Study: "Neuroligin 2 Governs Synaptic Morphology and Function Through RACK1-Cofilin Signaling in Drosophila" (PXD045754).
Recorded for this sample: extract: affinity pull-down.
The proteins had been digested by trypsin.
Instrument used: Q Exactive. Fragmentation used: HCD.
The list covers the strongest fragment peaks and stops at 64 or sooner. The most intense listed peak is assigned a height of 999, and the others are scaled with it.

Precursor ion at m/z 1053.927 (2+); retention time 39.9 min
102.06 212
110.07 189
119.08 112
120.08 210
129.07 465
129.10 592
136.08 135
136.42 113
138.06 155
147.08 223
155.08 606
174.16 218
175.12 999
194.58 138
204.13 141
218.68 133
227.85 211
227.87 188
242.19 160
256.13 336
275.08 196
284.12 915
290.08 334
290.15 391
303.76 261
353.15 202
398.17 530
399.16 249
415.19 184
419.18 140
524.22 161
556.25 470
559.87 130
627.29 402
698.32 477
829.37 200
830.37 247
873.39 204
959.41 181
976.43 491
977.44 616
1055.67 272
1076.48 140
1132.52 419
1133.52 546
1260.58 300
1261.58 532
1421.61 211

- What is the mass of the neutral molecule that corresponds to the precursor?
  With 1.00728 as the proton mass, (m/z − 1.00728) × 2 = 2105.839 Da.

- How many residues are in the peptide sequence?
  Peptide length = 19 residues.

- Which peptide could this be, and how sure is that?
  * EC(+57.02)PGENC(+57.02)GAGVFMAAHEDR, confident

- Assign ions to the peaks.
  102.06  a1
110.07  imm. H
120.08  imm. F
175.12  y1
284.12  int PGE
290.08  b2
290.15  y2
398.17  int PGEN
419.18  y3
556.25  y4
627.29  y5
698.32  y6
829.37  y7
959.41  y8-NH3
976.43  y8
1132.52  y10
1133.52  y10 isotope
1260.58  y12

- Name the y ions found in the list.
  y1, y2, y3, y4, y5, y6, y7, y8, y10 and y12.

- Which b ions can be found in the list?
  b2.

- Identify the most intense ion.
  m/z 175.12 represents y1, namely the last residue (R), charge 1+.